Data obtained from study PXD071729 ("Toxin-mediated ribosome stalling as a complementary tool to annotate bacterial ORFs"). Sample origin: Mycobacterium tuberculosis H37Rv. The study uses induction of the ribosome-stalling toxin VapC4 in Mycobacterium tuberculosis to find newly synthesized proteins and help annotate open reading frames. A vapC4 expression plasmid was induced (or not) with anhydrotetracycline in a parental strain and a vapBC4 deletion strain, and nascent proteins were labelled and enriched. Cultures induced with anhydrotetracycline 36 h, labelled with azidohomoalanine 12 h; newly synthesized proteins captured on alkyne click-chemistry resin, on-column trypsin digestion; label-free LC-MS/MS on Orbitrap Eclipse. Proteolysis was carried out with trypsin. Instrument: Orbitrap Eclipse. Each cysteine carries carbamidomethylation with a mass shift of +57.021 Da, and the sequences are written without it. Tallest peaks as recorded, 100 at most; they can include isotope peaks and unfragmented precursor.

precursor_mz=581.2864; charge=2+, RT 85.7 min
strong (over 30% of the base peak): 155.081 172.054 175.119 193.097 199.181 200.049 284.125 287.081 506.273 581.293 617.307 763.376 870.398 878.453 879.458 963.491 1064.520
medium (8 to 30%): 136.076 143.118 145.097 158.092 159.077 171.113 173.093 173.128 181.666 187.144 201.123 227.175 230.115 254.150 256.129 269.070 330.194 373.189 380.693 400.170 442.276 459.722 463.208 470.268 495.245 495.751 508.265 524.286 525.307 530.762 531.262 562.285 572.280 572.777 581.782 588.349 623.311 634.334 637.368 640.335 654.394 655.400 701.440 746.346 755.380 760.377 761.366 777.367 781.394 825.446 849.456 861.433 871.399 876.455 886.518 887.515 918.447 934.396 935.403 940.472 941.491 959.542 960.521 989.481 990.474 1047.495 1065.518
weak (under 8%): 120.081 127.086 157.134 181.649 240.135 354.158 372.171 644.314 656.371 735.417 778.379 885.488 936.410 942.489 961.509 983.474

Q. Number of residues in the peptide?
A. Residue count: 11.

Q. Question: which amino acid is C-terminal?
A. Arginine (R).

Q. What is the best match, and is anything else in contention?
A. TAAGTHDYAVR (confidence 98%)

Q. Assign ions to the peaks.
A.
  175.119 y1+
  155.081 b2-H2O+
  495.245 y9++
  136.076 Y immonium
  989.481 y9+
  760.377 y6+
  380.693 y6++
  145.097 a2+
  623.311 y5+
  918.447 y8+
  530.762 y10++
  572.280 p-H2O++
  173.093 b2+
  158.092 y1-NH3+
  861.433 y7+
  459.722 y8++
  572.777 p-H2O++ isotope
  495.751 y9++ isotope
  230.115 int(AGT)
  400.170 b8-H2O++
  531.262 y10++ isotope

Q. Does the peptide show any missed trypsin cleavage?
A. Count: 0.